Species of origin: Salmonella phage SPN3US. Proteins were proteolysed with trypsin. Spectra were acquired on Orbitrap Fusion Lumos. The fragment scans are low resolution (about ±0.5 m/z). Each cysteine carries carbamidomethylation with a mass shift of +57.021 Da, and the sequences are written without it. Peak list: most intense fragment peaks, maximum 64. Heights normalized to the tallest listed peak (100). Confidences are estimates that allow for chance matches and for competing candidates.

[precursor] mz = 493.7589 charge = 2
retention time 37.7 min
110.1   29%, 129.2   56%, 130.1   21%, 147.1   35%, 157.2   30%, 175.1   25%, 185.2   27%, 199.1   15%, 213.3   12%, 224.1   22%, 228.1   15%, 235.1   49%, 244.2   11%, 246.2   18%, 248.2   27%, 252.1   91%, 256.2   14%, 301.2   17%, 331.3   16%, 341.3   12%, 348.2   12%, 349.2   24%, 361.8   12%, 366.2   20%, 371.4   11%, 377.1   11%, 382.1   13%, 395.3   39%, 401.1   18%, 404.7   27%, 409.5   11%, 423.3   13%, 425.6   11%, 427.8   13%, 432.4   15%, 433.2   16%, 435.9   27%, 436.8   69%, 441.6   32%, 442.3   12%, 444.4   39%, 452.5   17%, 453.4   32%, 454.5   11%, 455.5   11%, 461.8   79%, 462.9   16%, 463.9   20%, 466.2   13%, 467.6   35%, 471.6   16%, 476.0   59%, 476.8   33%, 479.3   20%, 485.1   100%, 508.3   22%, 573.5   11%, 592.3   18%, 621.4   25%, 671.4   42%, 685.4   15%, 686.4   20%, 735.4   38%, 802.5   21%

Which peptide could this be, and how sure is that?
#1 NHNLIM(ox)TK [confident]

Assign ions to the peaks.
147.1 -> y1, 248.2 -> y2, 395.3 -> y3, 508.3 -> y4, 621.4 -> y5, 735.4 -> y6, 436.8 -> y7++, 252.1 -> b2, 366.2 -> b3, 479.3 -> b4, 592.3 -> b5, 129.2 -> y1-H2O, 235.1 -> b2-NH3, 348.2 -> b3-H2O, 349.2 -> b3-NH3, 224.1 -> a2, 485.1 -> precursor-H2O++, 110.1 -> imm(H)